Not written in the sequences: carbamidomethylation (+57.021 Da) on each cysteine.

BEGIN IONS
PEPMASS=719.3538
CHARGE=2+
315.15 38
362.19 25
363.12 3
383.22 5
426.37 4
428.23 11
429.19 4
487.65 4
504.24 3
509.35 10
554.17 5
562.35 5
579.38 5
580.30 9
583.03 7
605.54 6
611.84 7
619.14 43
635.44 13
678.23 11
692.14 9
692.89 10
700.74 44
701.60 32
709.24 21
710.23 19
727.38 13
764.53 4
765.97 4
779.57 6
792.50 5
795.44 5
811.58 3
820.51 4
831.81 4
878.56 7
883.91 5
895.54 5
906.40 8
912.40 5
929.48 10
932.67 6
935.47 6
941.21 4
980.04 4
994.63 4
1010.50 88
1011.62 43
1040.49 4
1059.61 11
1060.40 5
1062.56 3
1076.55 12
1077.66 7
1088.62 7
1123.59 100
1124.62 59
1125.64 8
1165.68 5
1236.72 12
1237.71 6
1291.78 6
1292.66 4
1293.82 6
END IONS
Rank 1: SNIIN[Ammonia-loss]GEFAFSQK (70%)
Precursor neutral mass: 1436.693 Da
Ion assignments: {"b3": 315.15, "y3": 362.19, "y3 iso1": 363.12, "b4": 428.23, "b4 iso1": 429.19, "y4": 509.35, "y5": 580.30, "y11²⁺": 619.14, "y6": 727.38, "y8-H2O": 895.54, "b9-NH3": 912.40, "b9": 929.48, "y9": 1010.50, "y9 iso1": 1011.62, "b10-NH3": 1059.61, "b10": 1076.55, "b10 iso1": 1077.66, "y10": 1123.59, "y10 iso1": 1124.62, "y11": 1236.72, "y11 iso1": 1237.71}

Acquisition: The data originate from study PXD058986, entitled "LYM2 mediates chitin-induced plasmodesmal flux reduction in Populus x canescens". The biological source of the sample is Populus tremula x Populus alba. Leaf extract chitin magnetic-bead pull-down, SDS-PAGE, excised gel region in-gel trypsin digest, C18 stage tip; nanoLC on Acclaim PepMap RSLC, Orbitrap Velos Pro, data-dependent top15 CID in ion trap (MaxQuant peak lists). Sample details: strain: INRA 717-1B4; material: leaf; extract: chitin bead affinity pull-down, SDS-PAGE gel slice in-gel tryptic digest. Peptides were produced with trypsin as the protease. The mass spectrometer used for acquisition was LTQ Orbitrap Velos. Fragment tolerance: 0.5 m/z.